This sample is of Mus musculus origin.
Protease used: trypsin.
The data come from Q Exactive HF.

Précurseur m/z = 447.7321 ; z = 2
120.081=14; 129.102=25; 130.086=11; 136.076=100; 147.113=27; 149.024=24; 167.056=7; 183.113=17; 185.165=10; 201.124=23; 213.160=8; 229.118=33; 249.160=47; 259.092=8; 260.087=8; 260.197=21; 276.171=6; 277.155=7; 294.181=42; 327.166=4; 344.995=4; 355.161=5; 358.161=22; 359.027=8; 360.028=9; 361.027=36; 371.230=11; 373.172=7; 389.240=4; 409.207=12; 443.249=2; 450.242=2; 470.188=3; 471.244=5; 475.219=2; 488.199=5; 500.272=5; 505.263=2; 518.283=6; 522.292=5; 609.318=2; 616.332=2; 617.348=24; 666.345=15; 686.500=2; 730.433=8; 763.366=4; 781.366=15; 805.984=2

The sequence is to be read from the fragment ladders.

The precursor at m/z 447.7321, charge 2+, has a neutral mass of 893.450 Da.

For the y series, read from the C-terminus and start from water plus a proton (19.018):
y1 147.113: +128.095 = K
y2 294.181: +147.068 = F
y3 409.207: +115.026 = D
y4 522.292: +113.085 = L/I
y6 666.345: +144.053 = perhaps G + S (order unknown)
y7 781.366: +115.021 = D
Whole peptide (MH+) minus the last y ion: 113.09 = L/I

We read the b series from the N-terminus, starting from a proton (1.007):
b2 229.118: +228.111 = perhaps D + L/I, or E + V, or M + P (order unknown)
b4 373.172: +144.054 = perhaps G + S (order unknown)

Putting the steps together: LD[gap 144.054]LDFK. This is not a full sequence. I and L are not distinguished.

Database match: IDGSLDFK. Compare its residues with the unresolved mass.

144.054: GS, 144.053 by calculation
Calculated mass 893.449 Da; observed 893.450 Da.

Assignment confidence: 0.99
Labelled peaks: 120.081 immonium F, 129.102 y1-H2O, 130.086 y1-NH3, 147.113 y1, 201.124 a2, 229.118 b2, 260.087 int(DGS), 276.171 y2-H2O, 277.155 y2-NH3, 294.181 y2, 355.161 b4-H2O, 373.172 b4, 409.207 y3, 505.263 y4-NH3, 522.292 y4, 666.345 y6, 763.366 y7-H2O, 781.366 y7